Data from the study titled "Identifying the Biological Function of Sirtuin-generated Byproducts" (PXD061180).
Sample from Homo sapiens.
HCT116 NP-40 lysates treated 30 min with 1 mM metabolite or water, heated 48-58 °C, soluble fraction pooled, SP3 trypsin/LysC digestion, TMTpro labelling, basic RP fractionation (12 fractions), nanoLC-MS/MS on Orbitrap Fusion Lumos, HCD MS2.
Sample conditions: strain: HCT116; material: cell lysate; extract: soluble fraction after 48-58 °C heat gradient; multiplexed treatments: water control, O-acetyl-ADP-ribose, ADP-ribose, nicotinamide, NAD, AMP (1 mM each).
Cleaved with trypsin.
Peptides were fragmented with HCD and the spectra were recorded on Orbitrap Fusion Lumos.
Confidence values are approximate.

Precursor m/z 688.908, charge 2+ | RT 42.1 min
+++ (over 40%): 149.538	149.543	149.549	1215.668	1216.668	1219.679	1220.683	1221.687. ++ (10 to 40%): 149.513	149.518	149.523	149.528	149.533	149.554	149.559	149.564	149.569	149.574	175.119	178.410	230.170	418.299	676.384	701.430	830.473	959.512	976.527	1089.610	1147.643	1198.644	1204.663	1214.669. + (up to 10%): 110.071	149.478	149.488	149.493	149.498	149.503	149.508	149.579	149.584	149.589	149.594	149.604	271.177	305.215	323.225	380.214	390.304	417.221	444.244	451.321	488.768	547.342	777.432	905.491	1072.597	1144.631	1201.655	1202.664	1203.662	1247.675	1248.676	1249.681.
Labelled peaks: 175.119: y1 +R; 701.430: y6; 830.473: y7 +E; 959.512: y8 +E; 418.299: b1 +(+304.21)-L; 547.342: b2 +E; 676.384: b3 +E; 777.432: b4 +T; 905.491: b5 +Q; 976.527: b6 +A; 1089.610: b7 +L; 271.177: y2-17; 390.304: a1; 305.215: intact tag
Plausible peptides:
- (+304.21)-LEETQALLR [0.90]
Modifications: a TMTpro tag on the N-terminus
Molecular formula: C54[13C]7H106N14[15N]2O19
Monoisotopic mass: 1375.7996 Da
Share of listed intensity explained: 15%
Cleavages seen: 8 of 8
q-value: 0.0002
Organism: Homo sapiens
Observed mass: 1375.801 Da